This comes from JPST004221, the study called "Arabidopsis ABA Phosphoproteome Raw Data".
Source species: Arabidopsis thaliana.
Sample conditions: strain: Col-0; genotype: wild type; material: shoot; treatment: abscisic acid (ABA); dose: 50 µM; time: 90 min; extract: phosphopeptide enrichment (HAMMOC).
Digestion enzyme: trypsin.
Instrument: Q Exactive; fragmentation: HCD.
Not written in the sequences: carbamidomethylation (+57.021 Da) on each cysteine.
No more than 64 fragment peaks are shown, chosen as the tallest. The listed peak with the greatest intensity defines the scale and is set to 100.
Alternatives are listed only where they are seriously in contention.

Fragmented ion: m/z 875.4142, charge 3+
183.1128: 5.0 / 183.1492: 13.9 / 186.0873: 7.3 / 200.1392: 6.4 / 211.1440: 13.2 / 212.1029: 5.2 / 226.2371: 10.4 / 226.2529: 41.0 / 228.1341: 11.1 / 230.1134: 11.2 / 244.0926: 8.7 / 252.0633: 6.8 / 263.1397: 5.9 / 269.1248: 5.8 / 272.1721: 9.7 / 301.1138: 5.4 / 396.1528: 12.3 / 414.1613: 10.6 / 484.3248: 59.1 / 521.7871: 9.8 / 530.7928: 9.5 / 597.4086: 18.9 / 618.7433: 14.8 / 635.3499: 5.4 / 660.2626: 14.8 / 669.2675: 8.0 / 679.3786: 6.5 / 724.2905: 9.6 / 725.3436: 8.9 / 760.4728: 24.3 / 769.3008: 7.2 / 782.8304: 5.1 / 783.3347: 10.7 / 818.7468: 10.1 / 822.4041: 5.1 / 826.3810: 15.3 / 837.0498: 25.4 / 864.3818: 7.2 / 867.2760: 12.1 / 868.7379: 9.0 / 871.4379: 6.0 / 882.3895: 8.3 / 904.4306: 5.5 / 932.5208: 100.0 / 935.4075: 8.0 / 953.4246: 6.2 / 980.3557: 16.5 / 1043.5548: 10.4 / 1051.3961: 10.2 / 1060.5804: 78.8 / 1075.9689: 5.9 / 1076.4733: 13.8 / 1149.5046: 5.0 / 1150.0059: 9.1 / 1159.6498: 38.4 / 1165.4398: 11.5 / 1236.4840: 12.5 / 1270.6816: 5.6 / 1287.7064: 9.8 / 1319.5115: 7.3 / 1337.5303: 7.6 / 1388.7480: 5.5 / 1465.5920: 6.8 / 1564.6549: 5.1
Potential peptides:
#1 AGDST(+79.97)PEELANATQVQGDYLPIVR [60%]
#2 AGDS(+79.97)TPEELANATQVQGDYLPIVR [35%]
The fragments leave the site open.
Identified fragments for the first candidate: y8 at 932.5208; y9 at 1060.5804; y4 at 484.3248; y10 at 1159.6498; y6 at 760.4728; y5 at 597.4086; b9 at 980.3557; LP-CO internal at 183.1492; LP internal at 211.1440; b12 at 1236.4840; b8 at 867.2760; b11 at 1165.4398; TQ internal at 230.1134; QV internal at 228.1341; b5-H3PO4 at 414.1613; y9-NH3 at 1043.5548; b10 at 1051.3961; y11 at 1287.7064; y9-H2O 2+ at 521.7871; y9 2+ at 530.7928; b3 at 244.0926; b9-H3PO4 at 882.3895; b13 at 1337.5303; b13-H2O at 1319.5115; AN internal at 186.0873; b8-H3PO4 at 769.3008; b14 at 1465.5920; QV-CO internal at 200.1392; b10-H3PO4 at 953.4246; y11-NH3 at 1270.6816; y12 at 1388.7480; y11-H2O 2+ at 635.3499; QGD internal at 301.1138; TQ-H2O internal at 212.1029; b15 at 1564.6549